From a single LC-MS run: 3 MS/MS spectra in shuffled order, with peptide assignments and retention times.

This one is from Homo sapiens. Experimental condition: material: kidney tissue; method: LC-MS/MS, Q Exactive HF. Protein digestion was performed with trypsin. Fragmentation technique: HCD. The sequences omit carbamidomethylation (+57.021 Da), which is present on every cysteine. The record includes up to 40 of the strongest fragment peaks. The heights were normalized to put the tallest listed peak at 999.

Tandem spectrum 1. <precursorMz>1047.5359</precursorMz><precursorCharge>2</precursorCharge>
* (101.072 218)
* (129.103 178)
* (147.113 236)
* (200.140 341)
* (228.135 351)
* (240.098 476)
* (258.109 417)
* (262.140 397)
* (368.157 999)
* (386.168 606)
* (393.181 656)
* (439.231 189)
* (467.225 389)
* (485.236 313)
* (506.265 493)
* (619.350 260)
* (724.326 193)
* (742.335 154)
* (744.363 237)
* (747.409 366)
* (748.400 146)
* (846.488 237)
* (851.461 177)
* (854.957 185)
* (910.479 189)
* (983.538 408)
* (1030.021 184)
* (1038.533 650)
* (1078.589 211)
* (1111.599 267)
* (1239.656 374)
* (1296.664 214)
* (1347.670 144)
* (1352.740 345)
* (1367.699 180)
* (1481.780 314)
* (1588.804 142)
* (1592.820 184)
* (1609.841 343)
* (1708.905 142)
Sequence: EQQVQELQQHVQLLMDK - 0.99
Explained peaks: [(101.072, "Q immonium"), (129.103, "y1-H2O"), (147.113, "y1"), (200.140, "QV-CO internal"), (228.135, "QV internal"), (240.098, "b2-H2O"), (258.109, "b2"), (262.140, "y2"), (368.157, "b3-H2O"), (386.168, "b3"), (393.181, "y3"), (467.225, "b4-H2O"), (485.236, "b4"), (506.265, "y4"), (619.350, "y5"), (724.326, "b6-H2O"), (742.335, "b6"), (747.409, "y6"), (854.957, "y14++"), (910.479, "y15-NH3++"), (983.538, "y8"), (1038.533, "precursor-H2O++"), (1111.599, "y9"), (1239.656, "y10"), (1347.670, "b11"), (1352.740, "y11"), (1481.780, "y12"), (1588.804, "b13"), (1592.820, "y13-NH3"), (1609.841, "y13"), (1708.905, "y14")]
Retention time: 71.9 min

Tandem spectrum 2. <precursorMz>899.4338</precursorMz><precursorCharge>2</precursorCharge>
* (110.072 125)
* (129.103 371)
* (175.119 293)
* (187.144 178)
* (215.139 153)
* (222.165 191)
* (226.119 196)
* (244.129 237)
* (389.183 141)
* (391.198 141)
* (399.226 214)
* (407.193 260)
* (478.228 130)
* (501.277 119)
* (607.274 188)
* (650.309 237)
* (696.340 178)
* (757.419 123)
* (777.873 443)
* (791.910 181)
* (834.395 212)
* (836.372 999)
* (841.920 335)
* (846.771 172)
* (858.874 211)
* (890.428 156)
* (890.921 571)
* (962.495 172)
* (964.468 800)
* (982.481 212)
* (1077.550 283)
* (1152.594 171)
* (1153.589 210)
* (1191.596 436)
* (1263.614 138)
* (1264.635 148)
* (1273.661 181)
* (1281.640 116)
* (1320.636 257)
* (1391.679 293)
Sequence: DKYAENLKGESAMWR - 0.99
Explained peaks: [(175.119, "y1"), (226.119, "b2-H2O"), (244.129, "b2"), (389.183, "b3-H2O"), (407.193, "b3"), (478.228, "b4"), (607.274, "b5"), (650.309, "y5"), (696.340, "y12++"), (777.873, "y13++"), (834.395, "b7"), (836.372, "y7"), (841.920, "y14++"), (890.428, "precursor-H2O++"), (890.921, "precursor-NH3++"), (962.495, "b8"), (964.468, "y8"), (1077.550, "y9"), (1191.596, "y10"), (1320.636, "y11"), (1391.679, "y12")]
Retention time: 45.8 min

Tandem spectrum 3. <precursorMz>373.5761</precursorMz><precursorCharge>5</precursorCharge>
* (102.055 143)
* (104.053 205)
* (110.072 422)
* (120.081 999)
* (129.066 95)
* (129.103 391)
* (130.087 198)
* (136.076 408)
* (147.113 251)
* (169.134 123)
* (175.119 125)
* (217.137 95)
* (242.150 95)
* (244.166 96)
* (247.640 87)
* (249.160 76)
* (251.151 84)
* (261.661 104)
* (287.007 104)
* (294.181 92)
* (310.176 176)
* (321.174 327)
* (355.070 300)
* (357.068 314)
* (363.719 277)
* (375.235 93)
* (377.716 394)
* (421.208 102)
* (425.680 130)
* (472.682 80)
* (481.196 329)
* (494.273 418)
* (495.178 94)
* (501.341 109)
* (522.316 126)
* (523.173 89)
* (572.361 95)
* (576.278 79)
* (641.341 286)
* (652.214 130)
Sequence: KDLHFLMECNHEYK - 0.99
Explained peaks: [(102.055, "E immonium"), (104.053, "M immonium"), (110.072, "H immonium"), (120.081, "F immonium"), (129.103, "y1-H2O"), (130.087, "y1-NH3"), (136.076, "Y immonium"), (147.113, "y1"), (247.640, "b4++"), (251.151, "LH internal"), (310.176, "y2"), (321.174, "b5++"), (377.716, "b6++"), (421.208, "y3-H2O"), (425.680, "y6++"), (481.196, "y7-H2O++"), (494.273, "b4"), (576.278, "y4"), (641.341, "b5")]
Retention time: 43.6 min